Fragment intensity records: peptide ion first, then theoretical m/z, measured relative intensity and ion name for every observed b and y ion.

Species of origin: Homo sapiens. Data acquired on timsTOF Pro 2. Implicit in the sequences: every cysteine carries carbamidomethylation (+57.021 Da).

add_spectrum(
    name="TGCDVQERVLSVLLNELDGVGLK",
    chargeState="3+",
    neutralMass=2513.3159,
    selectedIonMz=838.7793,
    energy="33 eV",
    MZ=np.array([317.218,416.287,473.706,529.298,533.202,579.782,585.840,588.335,623.298,672.832,678.890,701.419,729.375,735.432,790.304,830.462,842.938,863.017,944.505,964.001,1021.515,1050.026,1057.589,1099.560,1158.557,1170.673,1184.612,1344.658,1356.773]),
    rel_int=np.array([50.3,41.5,48.4,52.2,45.3,59.1,69.2,28.3,69.8,57.2,98.1,72.9,68.6,47.8,57.9,72.3,100.0,49.7,60.4,63.5,57.2,48.4,57.2,59.1,34.0,29.6,72.9,34.0,28.3]),
    assignment=["y3","y4","b8²⁺","y10²⁺","b5","b10²⁺","y11²⁺","y6","b11²⁺","b12²⁺","y13²⁺","y7","b13²⁺","y14²⁺","b7","y8","b15²⁺","y16²⁺","y9","b17²⁺","b18²⁺","b19²⁺","y10","b20²⁺","b10","y11","b22²⁺","b12","y13"]
)

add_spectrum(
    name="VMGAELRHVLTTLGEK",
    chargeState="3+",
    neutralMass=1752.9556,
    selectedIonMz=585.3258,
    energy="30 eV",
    MZ=np.array([231.116,276.155,333.177,430.758,446.261,447.734,497.269,499.287,547.309,577.338,604.334,633.880,648.356,698.401,711.400,733.920,739.911,757.403,761.440,762.431,804.432,827.951,860.509,894.461,993.530,997.568,1106.614,1466.833]),
    rel_int=np.array([15.8,45.3,42.6,30.4,37.7,40.7,28.3,41.9,26.4,44.7,28.0,31.3,24.6,30.7,38.9,88.1,28.0,42.6,33.4,100.0,41.3,54.1,10.0,29.2,37.7,16.7,24.6,17.6]),
    assignment=["b2","y2","y3","y8²⁺","y4","b8²⁺","b9²⁺","y9²⁺","y5","y10²⁺","b11²⁺","y11²⁺","y6","y12²⁺","b13²⁺","y13²⁺","b14²⁺","b7","y7","y14²⁺","b15²⁺","y15²⁺","y8","b8","b9","y9","b10","y13"]
)

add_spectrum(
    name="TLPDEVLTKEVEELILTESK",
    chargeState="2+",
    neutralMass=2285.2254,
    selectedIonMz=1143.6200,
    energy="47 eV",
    MZ=np.array([363.187,464.235,577.319,655.330,690.403,768.414,869.461,1061.573,1126.599,1225.667,1289.683,1354.710,1417.778,1518.826]),
    rel_int=np.array([100.0,71.6,65.1,31.2,64.2,60.5,93.6,64.2,28.4,44.0,56.0,11.9,74.3,45.9]),
    assignment=["y3","y4","y5","b6","y6","b7","b8","y9","b10","b11","y11","b12","y12","y13"]
)

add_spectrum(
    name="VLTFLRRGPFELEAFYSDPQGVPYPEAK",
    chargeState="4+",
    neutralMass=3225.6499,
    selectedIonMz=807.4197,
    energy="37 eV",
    MZ=np.array([218.150,352.684,402.219,444.245,543.285,600.798,607.309,704.361,779.941,803.430,815.459,860.451,886.562,888.993,970.525,988.510,1014.041,1071.555,1085.563,1120.081,1142.544,1200.589,1212.621,1262.155,1287.622]),
    rel_int=np.array([32.9,45.2,47.8,69.7,60.8,40.6,42.4,100.0,23.3,16.4,19.6,49.6,18.7,36.9,24.8,13.0,8.4,79.2,14.1,27.4,13.3,27.7,27.7,31.4,3.2]),
    assignment=["y2","y6²⁺","y7²⁺","y4","y10²⁺","y11²⁺","y5","y6","b13²⁺","y7","b14²⁺","y8","b7","b15²⁺","b16²⁺","y9","b17²⁺","b18²⁺","y10","b19²⁺","y20²⁺","y11","b21²⁺","b22²⁺","y12"]
)

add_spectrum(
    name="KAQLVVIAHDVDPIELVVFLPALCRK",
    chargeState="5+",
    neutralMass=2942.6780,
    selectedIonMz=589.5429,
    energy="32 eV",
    MZ=np.array([372.713,429.255,441.282,463.245,480.803,502.789,538.317,540.350,552.323,576.329,587.851,601.858,639.419,645.364,647.366,658.400,693.891,722.921,744.419,750.433,752.503,814.954,823.540,857.503,871.496,960.599,1004.571,1075.626,1103.639,1174.694,1202.675,1202.708,1289.721]),
    rel_int=np.array([36.2,7.8,24.1,20.7,60.1,41.2,41.4,14.4,19.0,10.1,23.7,14.7,19.8,59.7,20.3,25.4,48.5,23.1,100.0,28.7,11.4,21.3,23.9,21.3,15.9,17.0,20.9,17.7,17.0,19.8,13.6,10.6,14.2]),
    assignment=["y6²⁺","y7²⁺","b4","y3","b9²⁺","y8²⁺","b10²⁺","b5","y9²⁺","y4","b11²⁺","y10²⁺","b6","b12²⁺","y5","y11²⁺","b13²⁺","y12²⁺","y6","b14²⁺","b7","b15²⁺","b8","y7","b16²⁺","b9","y8","b10","y9","b11","y21²⁺","y10","b12"]
)

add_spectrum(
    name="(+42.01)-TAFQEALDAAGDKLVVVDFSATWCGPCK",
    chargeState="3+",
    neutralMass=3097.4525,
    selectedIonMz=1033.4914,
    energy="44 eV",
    MZ=np.array([404.196,461.218,490.210,607.260,621.248,714.308,737.365,763.842,807.328,908.375,933.966,979.412,991.479,1019.990,1055.508,1066.444,1091.027,1146.573,1148.541,1205.083,1213.513,1240.601,1305.122,1328.540,1348.139,1427.608,1442.686,1476.681,1526.677]),
    rel_int=np.array([57.7,33.5,55.5,34.4,82.4,39.6,37.5,22.0,31.7,35.3,42.7,100.0,23.8,52.9,23.4,41.4,47.1,31.7,48.0,49.3,15.0,42.7,30.4,84.1,44.9,29.5,19.4,23.8,19.4]),
    assignment=["y3","y4","y8²⁺","y10²⁺","y5","y12²⁺","b14²⁺","y13²⁺","y6","y7","y16²⁺","y8","y17²⁺","y18²⁺","y19²⁺","y9","y20²⁺","b22²⁺","y21²⁺","y22²⁺","y10","y23²⁺","y24²⁺","y11","b25²⁺","y12","y26²⁺","b27²⁺","y13"]
)

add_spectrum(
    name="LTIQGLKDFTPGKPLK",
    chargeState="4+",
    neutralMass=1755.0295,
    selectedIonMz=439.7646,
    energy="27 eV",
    MZ=np.array([215.139,260.197,357.250,485.345,501.785,513.303,542.366,565.832,639.419,650.885,714.914,740.466,1002.562,1130.657]),
    rel_int=np.array([67.7,62.1,100.0,42.6,65.6,36.9,86.7,62.1,100.0,73.8,34.4,32.8,6.2,27.7]),
    assignment=["b2","y2","y3","y4","y9²⁺","b5","y5","y10²⁺","y6","y12²⁺","y13²⁺","y7","y9","y10"]
)

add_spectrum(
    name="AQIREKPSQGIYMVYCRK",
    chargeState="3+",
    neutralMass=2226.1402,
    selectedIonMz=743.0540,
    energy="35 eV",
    MZ=np.array([469.288,510.244,519.788,548.299,604.841,626.308,686.373,725.376,726.426,751.368,751.893,801.427,856.417,882.959,1019.480,1038.569,1095.591,1189.586]),
    rel_int=np.array([77.0,89.5,54.6,91.3,82.6,77.0,100.0,53.4,44.7,16.1,49.7,56.5,69.6,50.3,33.5,58.4,43.5,34.8]),
    assignment=["b4","y7²⁺","b9²⁺","b10²⁺","b11²⁺","y4","b12²⁺","y5","b6","y12²⁺","b13²⁺","b14²⁺","y6","b15²⁺","y7","b9","b10","y9"]
)

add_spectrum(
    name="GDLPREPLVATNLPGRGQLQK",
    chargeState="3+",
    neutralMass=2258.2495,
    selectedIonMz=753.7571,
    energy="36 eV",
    MZ=np.array([489.274,498.801,524.793,539.294,573.336,632.338,641.865,668.336,688.880,691.399,729.437,737.407,786.458,796.468,878.473,883.511,936.508,977.541,993.050,1048.579,1057.079,1110.638,1149.626,1263.669]),
    rel_int=np.array([80.1,78.8,81.5,61.6,46.6,100.0,32.9,59.6,56.2,56.8,56.8,38.4,52.7,71.9,49.3,87.0,62.3,58.2,42.5,84.2,69.9,21.2,48.6,43.1]),
    assignment=["b9²⁺","y9²⁺","b10²⁺","b5","y5","b12²⁺","y12²⁺","b6","b13²⁺","y13²⁺","y6","b14²⁺","y7","y15²⁺","b8","y8","b18²⁺","b9","b19²⁺","b10","b20²⁺","y10","b11","b12"]
)